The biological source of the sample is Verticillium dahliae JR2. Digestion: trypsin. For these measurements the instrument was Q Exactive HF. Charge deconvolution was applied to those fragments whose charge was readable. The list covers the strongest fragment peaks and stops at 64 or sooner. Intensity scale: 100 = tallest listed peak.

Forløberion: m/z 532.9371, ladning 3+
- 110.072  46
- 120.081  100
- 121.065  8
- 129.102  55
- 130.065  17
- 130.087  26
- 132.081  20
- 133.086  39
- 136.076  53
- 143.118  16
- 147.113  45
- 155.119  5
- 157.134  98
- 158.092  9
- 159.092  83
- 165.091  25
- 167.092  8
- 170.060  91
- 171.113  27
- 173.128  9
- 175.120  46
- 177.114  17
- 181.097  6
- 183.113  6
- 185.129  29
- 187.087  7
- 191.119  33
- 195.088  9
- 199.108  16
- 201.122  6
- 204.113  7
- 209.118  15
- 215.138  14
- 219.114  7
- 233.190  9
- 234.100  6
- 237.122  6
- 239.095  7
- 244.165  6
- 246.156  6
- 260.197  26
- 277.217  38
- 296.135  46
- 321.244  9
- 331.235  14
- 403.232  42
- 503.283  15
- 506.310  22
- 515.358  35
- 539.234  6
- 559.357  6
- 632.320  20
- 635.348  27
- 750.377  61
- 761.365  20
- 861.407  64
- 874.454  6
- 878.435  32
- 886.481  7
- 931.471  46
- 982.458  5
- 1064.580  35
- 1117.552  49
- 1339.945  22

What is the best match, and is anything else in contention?
ALTGHWGLEEGDALK - 99%

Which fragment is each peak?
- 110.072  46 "immonium H"
- 120.081  100 "unassigned"
- 121.065  8 "unassigned"
- 129.102  55 "y1-H2O"
- 130.065  17 "unassigned"
- 130.087  26 "y1-NH3"
- 132.081  20 "unassigned"
- 133.086  39 "unassigned"
- 136.076  53 "unassigned"
- 143.118  16 "unassigned"
- 147.113  45 "y1"
- 155.119  5 "unassigned"
- 157.134  98 "a2"
- 158.092  9 "unassigned"
- 159.092  83 "immonium W"
- 165.091  25 "unassigned"
- 167.092  8 "unassigned"
- 170.060  91 "unassigned"
- 171.113  27 "unassigned"
- 173.128  9 "unassigned"
- 175.120  46 "unassigned"
- 177.114  17 "unassigned"
- 181.097  6 "unassigned"
- 183.113  6 "unassigned"
- 185.129  29 "b2"
- 187.087  7 "unassigned"
- 191.119  33 "unassigned"
- 195.088  9 "unassigned"
- 199.108  16 "unassigned"
- 201.122  6 "unassigned"
- 204.113  7 "unassigned"
- 209.118  15 "unassigned"
- 215.138  14 "unassigned"
- 219.114  7 "unassigned"
- 233.190  9 "unassigned"
- 234.100  6 "unassigned"
- 237.122  6 "unassigned"
- 239.095  7 "unassigned"
- 244.165  6 "unassigned"
- 246.156  6 "unassigned"
- 260.197  26 "y2"
- 277.217  38 "unassigned"
- 296.135  46 "internal TGH"
- 321.244  9 "unassigned"
- 331.235  14 "y3"
- 403.232  42 "unassigned"
- 503.283  15 "y5"
- 506.310  22 "unassigned"
- 515.358  35 "unassigned"
- 539.234  6 "unassigned"
- 559.357  6 "unassigned"
- 632.320  20 "y6"
- 635.348  27 "unassigned"
- 750.377  61 "unassigned"
- 761.365  20 "y7"
- 861.407  64 "unassigned"
- 874.454  6 "y8"
- 878.435  32 "unassigned"
- 886.481  7 "unassigned"
- 931.471  46 "y9"
- 982.458  5 "unassigned"
- 1064.580  35 "unassigned"
- 1117.552  49 "y10"
- 1339.945  22 "unassigned"

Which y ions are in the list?
y1, y2, y3, y5, y6, y7, y8, y9 and y10.

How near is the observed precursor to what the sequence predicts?
Using the theoretical m/z of 532.9387, one obtains an error of -3.1 ppm.

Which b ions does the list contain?
b2.

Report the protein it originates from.
Methionine aminopeptidase 2 (BJF96_g3841, A0A2J8ELI3), residues 164 to 178.